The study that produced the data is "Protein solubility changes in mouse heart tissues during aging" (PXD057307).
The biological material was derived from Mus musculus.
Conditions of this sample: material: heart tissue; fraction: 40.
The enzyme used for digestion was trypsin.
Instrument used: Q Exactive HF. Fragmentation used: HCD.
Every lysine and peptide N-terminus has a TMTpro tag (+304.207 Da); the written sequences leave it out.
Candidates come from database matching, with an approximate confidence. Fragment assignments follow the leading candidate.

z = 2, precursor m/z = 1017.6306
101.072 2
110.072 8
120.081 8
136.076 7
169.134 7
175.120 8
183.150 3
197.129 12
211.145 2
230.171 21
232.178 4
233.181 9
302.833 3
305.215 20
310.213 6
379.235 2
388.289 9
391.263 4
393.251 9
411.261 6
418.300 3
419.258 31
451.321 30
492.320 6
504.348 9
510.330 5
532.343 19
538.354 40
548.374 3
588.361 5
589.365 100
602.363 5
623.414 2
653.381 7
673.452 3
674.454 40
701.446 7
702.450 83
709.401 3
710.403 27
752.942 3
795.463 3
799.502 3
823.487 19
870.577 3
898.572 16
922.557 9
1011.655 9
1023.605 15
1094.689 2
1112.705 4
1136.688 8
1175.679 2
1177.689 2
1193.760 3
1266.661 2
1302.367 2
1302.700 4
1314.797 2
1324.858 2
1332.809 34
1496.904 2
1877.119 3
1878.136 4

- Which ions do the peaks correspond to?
  589.365 b3, 702.450 b4, 674.454 a4, 538.354 y2, 1332.809 y10, 419.258 b1, 451.321 y1, 710.403 y4, 305.215 cleaved tag, 532.343 b2, 823.487 y5, 898.572 b6, 1023.605 y7, 197.129 int. PV, 922.557 y6, 504.348 a2, 1011.655 b7, 1136.688 y8, 653.381 y3, 169.134 int. PV-28, 310.213 int. IPV, 411.261 int. PVIT, 510.330 int. PVITV, 1112.705 b8, 391.263 a1, 870.577 a6, 1193.760 b9-18, 799.502 b5, 183.150 int. IP-28, 1496.904 b12, 1314.797 y10-18, 1324.858 b10, 1094.689 b8-18, 211.145 int. IP, 623.414 int. PVITVL

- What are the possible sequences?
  {"NLGIPVITVLGDSK": 0.99}